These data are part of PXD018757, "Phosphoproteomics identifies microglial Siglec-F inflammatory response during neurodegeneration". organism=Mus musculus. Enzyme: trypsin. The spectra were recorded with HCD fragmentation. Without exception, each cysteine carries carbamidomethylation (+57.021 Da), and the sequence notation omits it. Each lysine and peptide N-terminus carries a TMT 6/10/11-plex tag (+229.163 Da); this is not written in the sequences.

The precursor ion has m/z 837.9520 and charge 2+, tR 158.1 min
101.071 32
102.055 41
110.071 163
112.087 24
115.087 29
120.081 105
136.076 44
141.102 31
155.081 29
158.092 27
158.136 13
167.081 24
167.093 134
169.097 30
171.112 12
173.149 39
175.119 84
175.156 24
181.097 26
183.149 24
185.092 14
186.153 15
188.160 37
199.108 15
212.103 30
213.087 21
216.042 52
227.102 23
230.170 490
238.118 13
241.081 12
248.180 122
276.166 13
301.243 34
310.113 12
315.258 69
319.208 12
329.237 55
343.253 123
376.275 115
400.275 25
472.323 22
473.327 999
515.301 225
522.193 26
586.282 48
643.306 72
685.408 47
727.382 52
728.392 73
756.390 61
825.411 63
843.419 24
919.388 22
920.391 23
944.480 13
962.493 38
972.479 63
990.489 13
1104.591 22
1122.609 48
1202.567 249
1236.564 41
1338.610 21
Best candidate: IY(+79.97)GISFPDPK, very high, 99%
Formula: C71[13C]8H122N13[15N]2O22P | Intensity explained: 62% | Taxon: Mus musculus | Measured neutral mass: 1673.889 Da | Order not shown by the fragments: P7-D8
Ions assigned: y2 = 473.327, tag ion = 230.170, b8 = 1202.567, b1 = 343.253, y1 = 376.275, imm. F = 120.081, a4 = 728.392, b3 = 643.306, a1 = 315.258, b5-H2O = 825.411, b6-H2O = 972.479, b4 = 756.390, imm. Y(ph) = 216.042, b2 = 586.282, y4 = 685.408, imm. Y = 136.076, a6 = 962.493, b5 = 843.419, internal PD = 213.087, internal PD-CO = 185.092, b6 = 990.489, internal GI = 171.112